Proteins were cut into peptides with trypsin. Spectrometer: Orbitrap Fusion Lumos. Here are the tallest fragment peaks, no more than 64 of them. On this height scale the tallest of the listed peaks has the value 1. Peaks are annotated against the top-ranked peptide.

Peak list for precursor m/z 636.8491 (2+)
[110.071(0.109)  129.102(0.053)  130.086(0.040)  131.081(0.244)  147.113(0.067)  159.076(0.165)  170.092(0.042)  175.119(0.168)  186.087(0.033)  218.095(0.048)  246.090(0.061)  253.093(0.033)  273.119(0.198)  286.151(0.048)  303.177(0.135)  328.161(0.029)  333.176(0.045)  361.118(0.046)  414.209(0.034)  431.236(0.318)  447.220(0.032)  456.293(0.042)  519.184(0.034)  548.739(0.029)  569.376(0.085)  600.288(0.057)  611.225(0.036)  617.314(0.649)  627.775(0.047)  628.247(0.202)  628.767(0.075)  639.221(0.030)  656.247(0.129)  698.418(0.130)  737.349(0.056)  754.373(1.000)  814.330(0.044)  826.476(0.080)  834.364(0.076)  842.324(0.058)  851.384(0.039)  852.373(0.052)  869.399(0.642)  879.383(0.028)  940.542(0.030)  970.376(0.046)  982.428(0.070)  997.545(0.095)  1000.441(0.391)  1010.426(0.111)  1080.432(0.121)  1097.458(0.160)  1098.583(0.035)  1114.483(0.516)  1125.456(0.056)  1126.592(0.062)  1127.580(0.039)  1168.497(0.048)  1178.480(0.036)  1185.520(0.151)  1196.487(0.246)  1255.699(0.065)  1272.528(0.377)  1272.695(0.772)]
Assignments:
ion	m/z
y_1-H2O	129.102
y_1-NH3	130.086
y_1	147.113
y_3	333.176
y_4	447.220
b_4	456.293
b_5	569.376
b_6	698.418
b_7	826.476
b_9	997.545
y_10-H2O	1098.583
b_10	1126.592
prec	1272.695
Plausible peptides:
#1 RVTVLEQNGEK, 90%
Molecular formula: C53H93N17O19